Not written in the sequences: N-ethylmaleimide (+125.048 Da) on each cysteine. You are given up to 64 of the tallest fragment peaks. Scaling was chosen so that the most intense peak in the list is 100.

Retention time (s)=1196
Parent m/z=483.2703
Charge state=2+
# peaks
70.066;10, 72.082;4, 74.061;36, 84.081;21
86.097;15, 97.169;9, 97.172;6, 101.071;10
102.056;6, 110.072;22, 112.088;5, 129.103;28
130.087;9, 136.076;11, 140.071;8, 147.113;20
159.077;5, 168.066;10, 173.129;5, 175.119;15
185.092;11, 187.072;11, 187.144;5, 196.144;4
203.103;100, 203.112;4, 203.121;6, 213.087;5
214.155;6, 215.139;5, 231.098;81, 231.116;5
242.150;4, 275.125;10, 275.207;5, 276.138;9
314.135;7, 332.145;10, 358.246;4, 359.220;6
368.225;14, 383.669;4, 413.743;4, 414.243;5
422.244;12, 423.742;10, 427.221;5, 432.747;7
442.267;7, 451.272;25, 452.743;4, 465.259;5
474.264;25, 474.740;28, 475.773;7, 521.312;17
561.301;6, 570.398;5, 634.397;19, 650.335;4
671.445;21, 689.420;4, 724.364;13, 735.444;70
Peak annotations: a2 203.103, b2 231.098, y6 735.444, a1 74.061, y1-H2O 129.103, prec-CH4SO²⁺ 451.272, prec-H2O²⁺ 474.264, imm K-NH3 84.081, y6-CH4SO 671.445, y1 147.113, y5 634.397, y4 521.312, imm L/I 86.097, y6²⁺ 368.225, y3 422.244, y7-H2O²⁺ 423.742, b3 332.145, internal M[Oxidation]K 276.138, y1-NH3 130.087, y7²⁺ 432.747, b3-H2O 314.135, imm E 102.056, y6-H2O²⁺ 359.220, y5-CH4SO 570.398, internal TL 215.139, b2-H2O 213.087, y2 275.207, b4-H2O 427.221, internal TL-CO 187.144, imm V 72.082, y3-CH4SO 358.246
Best candidate: TETLVM[Oxidation]KK, 99%
Modified residues: oxidation on M6 | Elemental formula: C41H76N10O14S | Theoretical neutral mass: 964.5263 Da | Precursor mass error: -0.3 ppm | Matched intensity: 69% | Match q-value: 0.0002 | From protein: 205 kDa microtubule-associated protein (Map205, P23226) | Measured neutral mass: 964.526 Da

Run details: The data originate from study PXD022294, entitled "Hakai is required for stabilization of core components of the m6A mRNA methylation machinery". Sample from Drosophila melanogaster. Experimental condition: strain: S2R+; material: cells; genotype: control knockdown (lacZ dsRNA). The digest was prepared with trypsin. Acquisition details: instrument Q Exactive Plus, fragmentation HCD.